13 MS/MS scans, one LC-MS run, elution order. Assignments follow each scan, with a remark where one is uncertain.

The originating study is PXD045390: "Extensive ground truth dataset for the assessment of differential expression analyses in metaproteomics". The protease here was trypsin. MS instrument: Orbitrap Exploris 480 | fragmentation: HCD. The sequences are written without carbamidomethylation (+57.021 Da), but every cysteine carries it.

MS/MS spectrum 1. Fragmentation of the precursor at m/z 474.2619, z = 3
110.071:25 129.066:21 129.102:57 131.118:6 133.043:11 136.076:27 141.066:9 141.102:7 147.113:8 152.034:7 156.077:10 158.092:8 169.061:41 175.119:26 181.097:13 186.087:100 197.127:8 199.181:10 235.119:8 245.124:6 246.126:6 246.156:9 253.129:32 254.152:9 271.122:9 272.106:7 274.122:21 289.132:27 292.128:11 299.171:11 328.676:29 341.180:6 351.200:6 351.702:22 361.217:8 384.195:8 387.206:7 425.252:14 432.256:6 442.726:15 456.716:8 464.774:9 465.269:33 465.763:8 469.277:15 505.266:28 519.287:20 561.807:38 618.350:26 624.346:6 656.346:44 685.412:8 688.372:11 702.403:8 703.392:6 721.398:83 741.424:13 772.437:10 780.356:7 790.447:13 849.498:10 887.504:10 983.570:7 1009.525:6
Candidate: GQILCKPGSVKPH (near certain, 99%)
Matched peaks:
110.071	imm H
133.043	imm C(cam)
156.077	y1
158.092	a2
169.061	b2-NH3
186.087	b2
235.119	y2-H2O
246.126	int(LC-CO)
253.129	y2
274.122	int(LC)
289.132	int(CK)
299.171	b3
341.180	int(PGSV)
387.206	int(ILC)
425.252	y8^2
469.277	int(PGSVK)
505.266	y9^2
561.807	y10^2
618.350	y11^2
624.346	y6
703.392	y7-H2O
721.398	y7
849.498	y8
1009.525	y9

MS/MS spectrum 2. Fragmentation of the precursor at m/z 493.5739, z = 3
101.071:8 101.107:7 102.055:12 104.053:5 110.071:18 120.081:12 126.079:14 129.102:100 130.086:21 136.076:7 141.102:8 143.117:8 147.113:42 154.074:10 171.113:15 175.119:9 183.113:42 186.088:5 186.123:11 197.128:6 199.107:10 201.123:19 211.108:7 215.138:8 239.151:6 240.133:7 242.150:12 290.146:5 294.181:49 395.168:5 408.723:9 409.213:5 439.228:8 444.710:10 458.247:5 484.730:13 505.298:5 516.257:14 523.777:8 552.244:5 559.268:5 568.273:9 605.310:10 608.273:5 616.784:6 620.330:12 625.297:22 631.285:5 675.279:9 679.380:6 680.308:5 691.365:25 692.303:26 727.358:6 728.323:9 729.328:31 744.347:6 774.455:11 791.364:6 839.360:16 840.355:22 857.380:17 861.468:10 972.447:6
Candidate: EVNEELRSDQMK isolated at M+1 (very likely, 85%)
Matched peaks:
101.071	imm Q
101.107	imm K
102.055	a1
104.053	imm M
129.102	y1-H2O
130.086	y1-NH3
147.113	y1
201.123	a2
211.108	b2-H2O
439.228	y7^2
559.268	y9-H2O^2
568.273	y9^2
608.273	y5
616.784	y10-NH3^2
625.297	y10^2

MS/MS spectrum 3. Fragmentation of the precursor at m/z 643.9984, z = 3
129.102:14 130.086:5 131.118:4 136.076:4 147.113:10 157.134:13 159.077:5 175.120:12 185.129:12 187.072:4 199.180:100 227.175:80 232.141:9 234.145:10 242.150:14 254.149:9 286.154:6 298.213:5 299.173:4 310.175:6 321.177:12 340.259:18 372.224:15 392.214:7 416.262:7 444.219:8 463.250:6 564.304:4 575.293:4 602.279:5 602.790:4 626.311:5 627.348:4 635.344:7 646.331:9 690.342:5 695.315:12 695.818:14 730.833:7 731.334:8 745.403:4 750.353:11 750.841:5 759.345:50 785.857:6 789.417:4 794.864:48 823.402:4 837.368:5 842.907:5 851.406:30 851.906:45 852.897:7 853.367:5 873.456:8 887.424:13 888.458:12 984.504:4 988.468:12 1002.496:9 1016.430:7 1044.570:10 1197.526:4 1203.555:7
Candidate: LIIAGAGESQTHDATAASSK isolated at M+2 (near certain, 99%)
Matched peaks:
129.102	y1-H2O
130.086	y1-NH3
147.113	y1
157.134	int(IA-CO)
159.077	int(AS)
185.129	int(IA)
187.072	int(GE)
199.180	a2
227.175	b2
234.145	y2
242.150	int(IAG)
298.213	int(IIA)
321.177	y3
340.259	b3
392.214	y4
444.219	y9^2
463.250	y5
564.304	y6
602.279	y12^2
695.315	y14^2
695.818	y14^2+i
730.833	y15^2
731.334	y15^2+i
759.345	y16^2
785.857	y17-H2O^2
794.864	y17^2
851.406	y18^2
851.906	y18^2+i
887.424	y9
988.468	y10
1203.555	y12

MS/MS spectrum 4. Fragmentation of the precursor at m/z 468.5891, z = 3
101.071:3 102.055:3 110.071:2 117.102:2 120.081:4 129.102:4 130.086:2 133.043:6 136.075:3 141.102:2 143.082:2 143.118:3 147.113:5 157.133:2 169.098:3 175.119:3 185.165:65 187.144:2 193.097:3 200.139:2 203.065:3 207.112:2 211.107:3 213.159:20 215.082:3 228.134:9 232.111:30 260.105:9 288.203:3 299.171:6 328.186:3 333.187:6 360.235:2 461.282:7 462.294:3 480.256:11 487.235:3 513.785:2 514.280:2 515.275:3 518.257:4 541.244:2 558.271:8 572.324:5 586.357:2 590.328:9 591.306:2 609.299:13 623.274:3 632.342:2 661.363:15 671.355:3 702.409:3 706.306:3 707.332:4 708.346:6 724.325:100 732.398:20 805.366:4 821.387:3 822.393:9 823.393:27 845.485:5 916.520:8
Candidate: CVVQALAAETGRK isolated at M+1 (near certain, 99%)
Matched peaks:
101.071	imm Q
102.055	imm E
129.102	y1-H2O
130.086	y1-NH3
133.043	a1
147.113	y1
232.111	a2
260.105	b2
299.171	int(VQA)
360.235	y3
461.282	y4
487.235	b4
513.785	y10-H2O^2
514.280	y10-NH3^2
541.244	b5-NH3
558.271	b5
572.324	y11^2
590.328	y5
661.363	y6
671.355	b6
732.398	y7
845.485	y8
916.520	y9

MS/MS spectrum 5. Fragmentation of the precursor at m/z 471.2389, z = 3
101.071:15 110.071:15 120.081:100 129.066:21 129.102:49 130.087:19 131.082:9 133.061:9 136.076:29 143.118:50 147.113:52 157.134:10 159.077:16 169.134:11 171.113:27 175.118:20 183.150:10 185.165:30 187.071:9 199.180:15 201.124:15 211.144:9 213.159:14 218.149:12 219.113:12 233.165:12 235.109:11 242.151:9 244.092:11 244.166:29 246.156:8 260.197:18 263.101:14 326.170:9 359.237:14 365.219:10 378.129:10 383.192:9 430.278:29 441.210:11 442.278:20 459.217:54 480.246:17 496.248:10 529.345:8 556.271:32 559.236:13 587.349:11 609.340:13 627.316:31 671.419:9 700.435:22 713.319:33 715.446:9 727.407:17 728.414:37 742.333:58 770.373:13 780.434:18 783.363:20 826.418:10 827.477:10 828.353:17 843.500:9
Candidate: KNSEPLDFDFAK isolated at M+1 (near certain, 99%)
Matched peaks:
120.081	imm F
129.102	y1-H2O
130.087	y1-NH3
147.113	y1
201.124	y2-NH3
218.149	y2
326.170	int(PLD)
365.219	y3
378.129	int(DFD)
441.210	b4-H2O
459.217	b4
480.246	y4
556.271	b5
627.316	y5
742.333	y6

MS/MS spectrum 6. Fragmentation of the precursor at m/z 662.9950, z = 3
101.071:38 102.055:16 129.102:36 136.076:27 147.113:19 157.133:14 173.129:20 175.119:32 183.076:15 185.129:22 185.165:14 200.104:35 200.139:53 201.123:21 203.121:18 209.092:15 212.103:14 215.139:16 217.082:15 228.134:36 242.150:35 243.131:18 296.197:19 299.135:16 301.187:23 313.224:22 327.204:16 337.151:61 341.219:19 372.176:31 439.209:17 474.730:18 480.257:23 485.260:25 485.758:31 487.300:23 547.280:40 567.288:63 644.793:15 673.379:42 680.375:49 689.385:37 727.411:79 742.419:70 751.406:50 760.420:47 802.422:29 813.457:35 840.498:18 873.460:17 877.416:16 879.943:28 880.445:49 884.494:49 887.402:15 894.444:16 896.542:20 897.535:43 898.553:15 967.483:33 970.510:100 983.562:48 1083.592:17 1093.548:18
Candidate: QAGHPSDIAAASEAISAAYR isolated at M+1 (near certain, 98%)
Matched peaks:
101.071	a1
102.055	imm E
136.076	imm Y
175.119	y1
183.076	b2-NH3
200.104	b2
327.204	int(IAAA)
439.209	b9^2
474.730	b10^2
480.257	y4
567.288	y5
644.793	b14-H2O^2
680.375	y6
751.406	y7
877.416	b9
880.445	y8
967.483	y9

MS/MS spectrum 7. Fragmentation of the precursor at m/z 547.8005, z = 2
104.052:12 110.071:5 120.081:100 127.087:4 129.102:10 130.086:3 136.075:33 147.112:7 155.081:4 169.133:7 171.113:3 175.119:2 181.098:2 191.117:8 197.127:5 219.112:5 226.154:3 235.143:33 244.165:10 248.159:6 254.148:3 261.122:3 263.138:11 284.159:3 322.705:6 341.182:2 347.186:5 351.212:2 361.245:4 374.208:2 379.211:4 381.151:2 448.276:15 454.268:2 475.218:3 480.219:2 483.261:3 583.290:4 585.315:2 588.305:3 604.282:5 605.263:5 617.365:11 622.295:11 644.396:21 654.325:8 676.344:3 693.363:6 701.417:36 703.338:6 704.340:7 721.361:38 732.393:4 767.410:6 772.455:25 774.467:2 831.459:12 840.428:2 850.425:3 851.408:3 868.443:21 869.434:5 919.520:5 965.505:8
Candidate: YVVDPYLPK isolated at M+1 (likely, 80%)
Matched peaks:
129.102	y1-H2O
130.086	y1-NH3
136.075	imm Y
147.112	y1
226.154	y2-H2O
235.143	a2
244.165	y2
263.138	b2
374.208	int(PYL)
475.218	int(VDPY)
617.365	y5
732.393	y6
831.459	y7
850.425	b7

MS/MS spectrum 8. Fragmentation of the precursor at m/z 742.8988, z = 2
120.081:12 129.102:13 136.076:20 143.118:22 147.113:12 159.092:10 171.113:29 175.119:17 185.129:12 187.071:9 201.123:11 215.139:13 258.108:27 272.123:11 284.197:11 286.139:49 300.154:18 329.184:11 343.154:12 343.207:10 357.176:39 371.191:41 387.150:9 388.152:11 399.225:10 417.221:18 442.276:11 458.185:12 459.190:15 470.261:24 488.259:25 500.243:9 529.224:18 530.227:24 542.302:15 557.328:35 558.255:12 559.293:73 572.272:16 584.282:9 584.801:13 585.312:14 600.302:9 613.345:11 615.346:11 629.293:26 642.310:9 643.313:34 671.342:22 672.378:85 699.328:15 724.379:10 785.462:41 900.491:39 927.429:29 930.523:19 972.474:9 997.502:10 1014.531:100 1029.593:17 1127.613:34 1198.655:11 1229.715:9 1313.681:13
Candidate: VADALNDIIAANQR isolated at M+1 (near certain, 99%)
Matched peaks:
143.118	a2
171.113	b2
175.119	y1
185.129	int(AL)
187.071	int(AD)
258.108	int(ADA)
286.139	b3
300.154	int(DAL)
329.184	a4
357.176	b4
371.191	int(ADAL)
417.221	y3
470.261	b5
488.259	y4
559.293	y5
672.378	y6
699.328	b7
785.462	y7
900.491	y8
997.502	y9-NH3
1014.531	y9
1127.613	y10
1198.655	y11
1313.681	y12

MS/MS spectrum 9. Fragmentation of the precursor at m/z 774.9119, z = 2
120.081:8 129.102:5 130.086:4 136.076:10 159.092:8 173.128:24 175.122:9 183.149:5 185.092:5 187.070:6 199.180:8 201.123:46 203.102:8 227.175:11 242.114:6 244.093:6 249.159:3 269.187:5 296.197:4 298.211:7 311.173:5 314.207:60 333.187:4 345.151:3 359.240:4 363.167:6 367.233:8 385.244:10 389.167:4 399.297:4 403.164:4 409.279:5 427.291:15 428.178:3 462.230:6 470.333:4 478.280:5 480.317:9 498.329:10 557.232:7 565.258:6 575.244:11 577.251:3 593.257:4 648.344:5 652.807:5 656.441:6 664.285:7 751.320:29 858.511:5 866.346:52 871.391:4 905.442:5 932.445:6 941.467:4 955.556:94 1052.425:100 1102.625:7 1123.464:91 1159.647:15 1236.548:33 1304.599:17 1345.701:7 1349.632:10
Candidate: TTGEGFPSDAIILAR isolated at M+1 (near certain, 99%)
Matched peaks:
120.081	imm F
185.092	b2-H2O
203.102	b2
242.114	b3-H2O
244.093	int(GEG)
298.211	int(AII)
359.240	y3
389.167	b4
428.178	b5-H2O
478.280	y9^2
565.258	a6
575.244	b6-H2O
593.257	b6
656.441	y6
858.511	y8
955.556	y9
1102.625	y10
1159.647	y11
1345.701	y13

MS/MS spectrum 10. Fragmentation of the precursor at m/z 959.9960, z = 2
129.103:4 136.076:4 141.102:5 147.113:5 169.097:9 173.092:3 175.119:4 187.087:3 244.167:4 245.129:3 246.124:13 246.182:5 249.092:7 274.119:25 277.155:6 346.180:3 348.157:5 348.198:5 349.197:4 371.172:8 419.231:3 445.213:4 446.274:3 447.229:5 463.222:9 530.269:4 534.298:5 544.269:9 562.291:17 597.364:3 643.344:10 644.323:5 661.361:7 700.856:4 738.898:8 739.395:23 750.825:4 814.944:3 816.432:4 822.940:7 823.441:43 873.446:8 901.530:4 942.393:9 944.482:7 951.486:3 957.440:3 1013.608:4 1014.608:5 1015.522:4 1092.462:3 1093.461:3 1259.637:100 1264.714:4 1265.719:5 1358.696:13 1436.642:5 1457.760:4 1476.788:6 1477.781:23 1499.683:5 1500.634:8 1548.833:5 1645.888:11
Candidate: SWPAPDGGHIDQIANLVK isolated at M+1 (likely, 80%)
Matched peaks:
129.103	y1-H2O
147.113	y1
246.124	a2
246.182	y2
274.119	b2
371.172	b3
738.898	y14^2
739.395	y14^2+i
822.940	y16^2
823.441	y16^2+i
1013.608	y9
1014.608	y9+i
1264.714	y12
1265.719	y12+i
1476.788	y14
1477.781	y14+i

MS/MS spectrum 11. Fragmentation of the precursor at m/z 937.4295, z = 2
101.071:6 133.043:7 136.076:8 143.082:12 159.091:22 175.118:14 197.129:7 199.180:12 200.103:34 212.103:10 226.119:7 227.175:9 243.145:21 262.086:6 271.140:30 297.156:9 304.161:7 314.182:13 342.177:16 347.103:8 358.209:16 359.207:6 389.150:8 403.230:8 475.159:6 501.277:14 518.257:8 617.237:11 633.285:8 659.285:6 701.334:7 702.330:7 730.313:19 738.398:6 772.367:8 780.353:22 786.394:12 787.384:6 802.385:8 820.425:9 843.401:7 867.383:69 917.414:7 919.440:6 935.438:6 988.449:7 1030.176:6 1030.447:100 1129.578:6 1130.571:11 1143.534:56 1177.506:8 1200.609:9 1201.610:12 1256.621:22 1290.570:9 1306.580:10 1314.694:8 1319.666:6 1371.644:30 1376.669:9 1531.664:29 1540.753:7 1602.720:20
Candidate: AAGAACDLLYSFDDVER isolated at M+1 (near certain, 99%)
Matched peaks:
133.043	imm C(cam)
136.076	imm Y
143.082	b2
175.118	y1
199.180	int(LL-CO)
200.103	b3
227.175	int(LL)
243.145	a4
271.140	b4
304.161	y2
314.182	a5
342.177	b5
347.103	int(ACD)
389.150	int(CDL)
403.230	y3
518.257	y4
617.237	b7
633.285	y5
730.313	b8
780.353	y6
843.401	b9
867.383	y7
988.449	b10-H2O
1030.447	y8
1143.534	y9
1256.621	y10
1371.644	y11
1531.664	y12
1602.720	y13

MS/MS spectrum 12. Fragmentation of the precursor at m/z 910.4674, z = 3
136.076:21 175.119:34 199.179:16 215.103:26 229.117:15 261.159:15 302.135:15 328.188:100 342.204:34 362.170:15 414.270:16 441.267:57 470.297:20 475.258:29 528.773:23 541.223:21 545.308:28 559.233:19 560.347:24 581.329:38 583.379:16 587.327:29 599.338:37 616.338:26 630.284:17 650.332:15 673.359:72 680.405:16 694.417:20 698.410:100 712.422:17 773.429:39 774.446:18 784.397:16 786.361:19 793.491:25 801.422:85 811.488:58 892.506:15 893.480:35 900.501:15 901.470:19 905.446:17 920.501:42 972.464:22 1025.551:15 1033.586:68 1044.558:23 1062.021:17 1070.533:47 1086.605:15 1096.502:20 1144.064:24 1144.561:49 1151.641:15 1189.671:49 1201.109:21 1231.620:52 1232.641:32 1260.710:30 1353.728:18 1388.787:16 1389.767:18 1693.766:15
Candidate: VDILFPVLHGQYGEDGSVQGAAEVAR isolated at M+2 (near certain, 99%)
Matched peaks:
136.076	imm Y
175.119	y1
215.103	b2
328.188	b3
342.204	int(DIL)
441.267	b4
545.308	y5
616.338	y6
673.359	y7
784.397	y8-NH3
801.422	y8
900.501	y9
905.446	b17-H2O^2
972.464	y19^2
1044.558	y11
1062.021	y21-NH3^2
1070.533	y21^2
1144.064	y22^2
1144.561	y22^2+i
1693.766	y17

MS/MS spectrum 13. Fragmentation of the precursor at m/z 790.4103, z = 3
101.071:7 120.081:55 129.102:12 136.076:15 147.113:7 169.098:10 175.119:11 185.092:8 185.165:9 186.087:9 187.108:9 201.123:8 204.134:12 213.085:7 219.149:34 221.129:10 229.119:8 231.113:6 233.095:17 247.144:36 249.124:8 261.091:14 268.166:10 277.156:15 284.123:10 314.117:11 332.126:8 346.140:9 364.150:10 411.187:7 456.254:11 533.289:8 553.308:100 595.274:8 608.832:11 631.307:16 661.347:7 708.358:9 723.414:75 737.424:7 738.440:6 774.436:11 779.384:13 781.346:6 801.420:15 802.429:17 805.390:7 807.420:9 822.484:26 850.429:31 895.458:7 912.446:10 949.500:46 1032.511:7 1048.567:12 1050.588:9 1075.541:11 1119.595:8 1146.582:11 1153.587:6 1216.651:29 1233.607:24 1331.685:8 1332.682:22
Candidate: EMAADN[Deamidated]KLLGQFDLVGLPPSPR (toss-up, 60%) / EMAADNKLLGQ[Deamidated]FDLVGLPPSPR (long shot, 20%) / EMAADNKLLGQFDLVGLPPSPR isolated at M+1 (long shot, 5%)
Matched peaks under the best match:
101.071	imm Q
120.081	imm F
175.119	y1
233.095	a2
261.091	b2
268.166	int(GLP)
277.156	y5^2
314.117	b3-H2O
332.126	b3
456.254	y4
553.308	y5
723.414	y7
822.484	y8
1050.588	y10